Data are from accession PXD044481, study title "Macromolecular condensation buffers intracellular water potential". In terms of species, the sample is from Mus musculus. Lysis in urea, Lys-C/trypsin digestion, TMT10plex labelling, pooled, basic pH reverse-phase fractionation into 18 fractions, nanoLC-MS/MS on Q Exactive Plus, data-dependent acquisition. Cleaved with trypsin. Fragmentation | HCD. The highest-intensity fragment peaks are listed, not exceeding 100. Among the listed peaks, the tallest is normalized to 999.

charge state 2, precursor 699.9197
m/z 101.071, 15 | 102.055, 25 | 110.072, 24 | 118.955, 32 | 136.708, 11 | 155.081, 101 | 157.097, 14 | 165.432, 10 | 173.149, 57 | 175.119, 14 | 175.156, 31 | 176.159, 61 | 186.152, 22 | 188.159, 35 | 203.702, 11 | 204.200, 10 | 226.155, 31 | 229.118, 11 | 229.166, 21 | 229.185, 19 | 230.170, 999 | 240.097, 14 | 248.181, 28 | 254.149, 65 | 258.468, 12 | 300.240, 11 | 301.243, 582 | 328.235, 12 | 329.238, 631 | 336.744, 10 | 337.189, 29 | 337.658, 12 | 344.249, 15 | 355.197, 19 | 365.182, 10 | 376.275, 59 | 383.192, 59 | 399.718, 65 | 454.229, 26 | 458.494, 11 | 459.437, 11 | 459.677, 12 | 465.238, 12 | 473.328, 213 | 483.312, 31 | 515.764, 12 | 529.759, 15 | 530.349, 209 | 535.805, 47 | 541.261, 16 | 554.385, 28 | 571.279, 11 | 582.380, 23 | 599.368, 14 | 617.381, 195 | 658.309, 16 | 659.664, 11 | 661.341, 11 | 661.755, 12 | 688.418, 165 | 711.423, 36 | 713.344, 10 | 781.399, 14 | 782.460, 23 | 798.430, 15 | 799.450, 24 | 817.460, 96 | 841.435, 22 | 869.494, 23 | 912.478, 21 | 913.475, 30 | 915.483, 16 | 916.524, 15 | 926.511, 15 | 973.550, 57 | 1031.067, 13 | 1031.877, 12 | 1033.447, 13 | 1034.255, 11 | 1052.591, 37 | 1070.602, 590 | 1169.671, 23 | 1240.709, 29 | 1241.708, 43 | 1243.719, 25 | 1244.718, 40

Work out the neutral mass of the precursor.
The expression (m/z − 1.00728) × 2 evaluates to 1397.825 Da.

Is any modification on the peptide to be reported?
Yes, the peptide carries a TMT 6/10/11-plex tag on the N-terminus and a TMT 6/10/11-plex tag on K10.

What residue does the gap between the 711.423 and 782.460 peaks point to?
The step is 71.037; alanine (A) has residue mass 71.037 and matches it.

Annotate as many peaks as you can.
102.06 [immonium E]; 155.08 [int. PG]; 157.10 [int. GV]; 229.12 [int. VE]; 230.17 [intact tag]; 254.15 [int. PGV]; 301.24 [a1]; 329.24 [b1]; 376.28 [y1]; 383.19 [int. PGVE]; 454.23 [int. PGVEA]; 473.33 [y2]; 483.31 [b3]; 530.35 [y3]; 535.81 [y9(2+)]; 541.26 [int. PGVEAS]; 554.39 [a4]; 582.38 [b4]; 599.37 [y4-H2O]; 617.38 [y4]; 688.42 [y5]; 711.42 [b5]; 782.46 [b6]; 799.45 [y6-H2O]; 817.46 [y6]; 869.49 [b7]; 916.52 [y7]; 926.51 [b8]; 973.55 [y8]; 1052.59 [y9-H2O]; 1070.60 [y9]

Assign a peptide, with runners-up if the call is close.
[TMT6plex]-VPGVEASGPK[TMT6plex]
Probability: 0.99

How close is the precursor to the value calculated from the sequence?
-2.5 ppm, based on a calculated m/z of 699.9215.

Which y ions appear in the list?
y1, y2, y3, y4, y5, y6, y7, y8 and y9.

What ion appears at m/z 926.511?
That's b8 at m/z 926.511, in other words the first 8 residues (VPGVEASG), charge 1+.

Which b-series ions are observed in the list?
b1, b3, b4, b5, b6, b7 and b8.